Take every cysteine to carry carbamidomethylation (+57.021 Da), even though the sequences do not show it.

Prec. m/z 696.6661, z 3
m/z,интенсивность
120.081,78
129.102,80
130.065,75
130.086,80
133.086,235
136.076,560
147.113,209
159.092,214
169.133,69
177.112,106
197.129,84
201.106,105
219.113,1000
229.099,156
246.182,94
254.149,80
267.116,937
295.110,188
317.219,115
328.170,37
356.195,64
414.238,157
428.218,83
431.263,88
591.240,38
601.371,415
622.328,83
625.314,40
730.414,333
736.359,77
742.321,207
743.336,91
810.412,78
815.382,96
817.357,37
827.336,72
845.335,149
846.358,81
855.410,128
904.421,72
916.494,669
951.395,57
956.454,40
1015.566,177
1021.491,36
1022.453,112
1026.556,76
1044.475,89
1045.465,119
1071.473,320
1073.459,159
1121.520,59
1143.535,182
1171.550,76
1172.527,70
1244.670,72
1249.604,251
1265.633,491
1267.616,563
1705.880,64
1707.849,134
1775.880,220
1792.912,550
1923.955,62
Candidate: unassigned
Precursor neutral mass: 2086.976 Da

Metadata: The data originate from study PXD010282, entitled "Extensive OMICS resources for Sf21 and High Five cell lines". The study's record names Spodoptera frugiperda and Trichoplusia ni. Experimental condition: strain: High Five; material: cells; extract: tryptic peptides, high pH reversed-phase prefractionated; method: MaxQuant Andromeda peak list, HCD FTMS. Peptides were produced with trypsin as the protease. Processing: isotope clusters collapsed and converted to charge 1; other peaks left as measured.